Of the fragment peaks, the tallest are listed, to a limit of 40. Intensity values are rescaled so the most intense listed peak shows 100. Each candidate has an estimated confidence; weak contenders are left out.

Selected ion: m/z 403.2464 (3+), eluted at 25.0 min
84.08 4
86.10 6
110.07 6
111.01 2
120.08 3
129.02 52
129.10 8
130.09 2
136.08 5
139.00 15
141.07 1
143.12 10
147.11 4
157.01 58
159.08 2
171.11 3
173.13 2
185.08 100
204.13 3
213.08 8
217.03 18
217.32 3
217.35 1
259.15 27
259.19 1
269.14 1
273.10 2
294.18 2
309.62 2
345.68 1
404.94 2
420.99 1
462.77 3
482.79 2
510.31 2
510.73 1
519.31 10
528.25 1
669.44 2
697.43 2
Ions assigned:
- 147.11: y1 +K
- 204.13: y2 +G
- 462.77: y9^2
- 519.31: y10^2 +L
- 171.11: b2 +AV
- 697.43: b7
- 129.10: y1-H2O
- 130.09: y1-NH3
- 510.31: y10-H2O^2
- 143.12: a2
- 669.44: a7
- 84.08: imm(K-NH3)
- 86.10: imm(L/I)
- 110.07: imm(H)
Ranking: {"AVLLRSGGLHGK": 0.90}
Mods: none; Elemental formula: C53H94N18O14; Calculated monoisotopic mass: 1206.7197 Da; Precursor error: -1.9 ppm; Bond coverage: 5 of 11; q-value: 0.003; Source protein: Myotubularin-related protein 5 (Sbf1, Q6ZPE2); Location: 1204-1215; Precursor neutral mass: 1206.717 Da

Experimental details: Species sampled: Mus musculus. Conditions of this sample: strain: NRAS-mutated mouse melanoma cells; material: cultured melanoma cells; medium: HAM F-12 with 10% fetal bovine serum; extract: anti-ARAF immunoprecipitation, on-bead tryptic digest. Enzymatic digestion was performed using trypsin. The peptide ions were fragmented by HCD; the mass spectrometer was Q Exactive HF-X.